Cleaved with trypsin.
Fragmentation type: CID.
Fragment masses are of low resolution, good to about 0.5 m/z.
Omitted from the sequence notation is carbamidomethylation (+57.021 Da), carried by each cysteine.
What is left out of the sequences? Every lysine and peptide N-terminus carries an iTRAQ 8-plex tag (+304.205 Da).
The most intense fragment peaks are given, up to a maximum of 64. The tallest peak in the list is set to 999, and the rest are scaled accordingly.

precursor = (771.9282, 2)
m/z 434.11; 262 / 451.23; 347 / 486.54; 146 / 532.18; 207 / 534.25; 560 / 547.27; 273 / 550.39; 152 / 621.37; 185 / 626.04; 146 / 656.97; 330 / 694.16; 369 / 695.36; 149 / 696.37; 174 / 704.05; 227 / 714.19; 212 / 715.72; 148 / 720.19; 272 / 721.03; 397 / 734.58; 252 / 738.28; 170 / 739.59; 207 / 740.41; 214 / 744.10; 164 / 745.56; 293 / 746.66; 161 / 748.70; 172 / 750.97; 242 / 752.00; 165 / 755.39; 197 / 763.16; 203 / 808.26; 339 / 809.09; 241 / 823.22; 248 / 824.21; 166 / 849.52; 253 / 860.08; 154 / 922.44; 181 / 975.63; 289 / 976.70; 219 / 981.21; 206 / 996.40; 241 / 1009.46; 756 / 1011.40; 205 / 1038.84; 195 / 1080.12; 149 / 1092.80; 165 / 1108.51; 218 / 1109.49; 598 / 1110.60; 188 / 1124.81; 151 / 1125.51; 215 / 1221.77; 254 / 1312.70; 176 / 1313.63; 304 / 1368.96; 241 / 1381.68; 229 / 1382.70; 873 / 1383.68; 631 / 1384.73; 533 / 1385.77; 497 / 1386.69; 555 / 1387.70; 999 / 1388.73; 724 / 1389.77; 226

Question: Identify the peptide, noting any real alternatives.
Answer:
1. EIFEGEVIFR	very high

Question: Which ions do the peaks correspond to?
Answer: b1 (434.11), y4 (534.25), b2 (547.27), b3 (694.16), y6 (720.19), prec-H2O²⁺ (763.16), b4 (823.22), b4 isotope (824.21), y7 (849.52), y8 (996.40), b6 (1009.46), b7 (1108.51), y9 (1109.49), y9 isotope (1110.60), b8 (1221.77)

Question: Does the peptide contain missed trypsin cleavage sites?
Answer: No missed sites.

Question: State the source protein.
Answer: Large ribosomal subunit protein uL4m (YML6, P51998), residues 199 to 208.

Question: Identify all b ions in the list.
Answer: b1, b2, b3, b4, b6, b7 and b8.